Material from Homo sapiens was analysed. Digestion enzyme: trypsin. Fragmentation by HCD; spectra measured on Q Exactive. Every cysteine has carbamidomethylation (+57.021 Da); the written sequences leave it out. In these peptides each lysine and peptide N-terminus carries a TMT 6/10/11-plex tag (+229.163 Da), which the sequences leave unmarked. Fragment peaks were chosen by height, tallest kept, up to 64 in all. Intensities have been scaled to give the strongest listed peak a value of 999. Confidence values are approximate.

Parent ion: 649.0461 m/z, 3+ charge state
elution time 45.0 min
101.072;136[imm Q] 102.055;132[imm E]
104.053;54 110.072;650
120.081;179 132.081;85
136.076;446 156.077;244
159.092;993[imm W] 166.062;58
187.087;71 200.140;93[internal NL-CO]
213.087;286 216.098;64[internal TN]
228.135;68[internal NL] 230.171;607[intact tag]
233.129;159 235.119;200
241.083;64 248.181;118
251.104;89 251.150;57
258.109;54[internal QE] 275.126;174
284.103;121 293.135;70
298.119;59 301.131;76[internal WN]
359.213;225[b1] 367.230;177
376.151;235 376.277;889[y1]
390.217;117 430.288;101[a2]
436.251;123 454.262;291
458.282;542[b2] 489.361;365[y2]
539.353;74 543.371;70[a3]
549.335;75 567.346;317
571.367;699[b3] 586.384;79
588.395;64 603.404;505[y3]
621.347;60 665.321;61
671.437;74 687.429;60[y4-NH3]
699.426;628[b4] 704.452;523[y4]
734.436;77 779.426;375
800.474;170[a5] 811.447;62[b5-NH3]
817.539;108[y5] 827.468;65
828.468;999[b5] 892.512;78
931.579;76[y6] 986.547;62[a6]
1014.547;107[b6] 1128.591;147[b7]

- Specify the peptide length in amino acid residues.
  12 residues in total.

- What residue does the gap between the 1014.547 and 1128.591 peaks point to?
  Delta = 114.044; match: asparagine (N) (residue mass 114.043).

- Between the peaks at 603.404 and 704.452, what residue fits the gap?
  Peak-to-peak difference 101.048; matches threonine (T), residue mass 101.048.

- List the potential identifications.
  EVIQEWNLTNIK
Estimated confidence: 0.99

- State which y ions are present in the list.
  y1, y2, y3, y4, y5 and y6.

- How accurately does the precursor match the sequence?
  The calculated m/z comes out at 649.0435, for an error of +4.0 ppm.

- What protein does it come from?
  Talin-1 (TLN1, Q9Y490), residues 346 to 357.

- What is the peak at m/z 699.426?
  m/z 699.426 is due to b4, that is, the first 4 residues (EVIQ), charge 1+.